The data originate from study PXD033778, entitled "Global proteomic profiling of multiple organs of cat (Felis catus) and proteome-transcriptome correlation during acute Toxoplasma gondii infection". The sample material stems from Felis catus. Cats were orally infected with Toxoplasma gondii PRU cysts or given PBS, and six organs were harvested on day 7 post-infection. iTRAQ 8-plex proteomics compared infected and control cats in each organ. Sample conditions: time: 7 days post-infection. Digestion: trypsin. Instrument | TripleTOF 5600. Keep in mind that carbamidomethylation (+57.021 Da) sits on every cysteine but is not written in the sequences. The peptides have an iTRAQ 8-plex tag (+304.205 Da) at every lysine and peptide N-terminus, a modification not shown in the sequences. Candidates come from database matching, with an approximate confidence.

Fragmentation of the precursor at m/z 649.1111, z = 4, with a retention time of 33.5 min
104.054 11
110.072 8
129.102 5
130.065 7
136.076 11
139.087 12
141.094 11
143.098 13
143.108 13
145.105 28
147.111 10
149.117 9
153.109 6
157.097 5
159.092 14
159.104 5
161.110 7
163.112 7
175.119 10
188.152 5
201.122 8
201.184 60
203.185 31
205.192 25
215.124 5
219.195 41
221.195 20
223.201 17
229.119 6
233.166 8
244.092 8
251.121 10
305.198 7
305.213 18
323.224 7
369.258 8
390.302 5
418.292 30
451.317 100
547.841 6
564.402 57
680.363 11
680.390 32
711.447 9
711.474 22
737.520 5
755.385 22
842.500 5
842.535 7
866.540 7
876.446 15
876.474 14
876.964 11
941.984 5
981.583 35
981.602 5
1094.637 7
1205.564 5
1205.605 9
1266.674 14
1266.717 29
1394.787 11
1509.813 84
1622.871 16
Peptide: KEDLGDQDLEMFLK (prob. 99%)
Mods: only the fixed ones | Calculated monoisotopic mass: 2592.4237 Da | Precursor mass error: -3.2 ppm | Matched intensity: 41% | Protein: AIG1-type G domain-containing protein (GIMAP8, A0ABI8AA40) | Protein's organism: Felis catus | Neutral mass: 2592.415 Da
Fragment ions: y1 +K (451.317), y2 +L (564.402), y3 +F (711.474), y4 +M (842.500), b1 +K (737.520), b1(2+) (369.258), b2 +E (866.540), b3 +D (981.583), b4(2+) +L (547.841), b6 +GD (1266.717), b7 +Q (1394.787), b8 +D (1509.813), b9 +L (1622.871), b10(2+) +E (876.474), b11(2+) +M (941.984), immonium M (104.054), cleaved tag (305.213)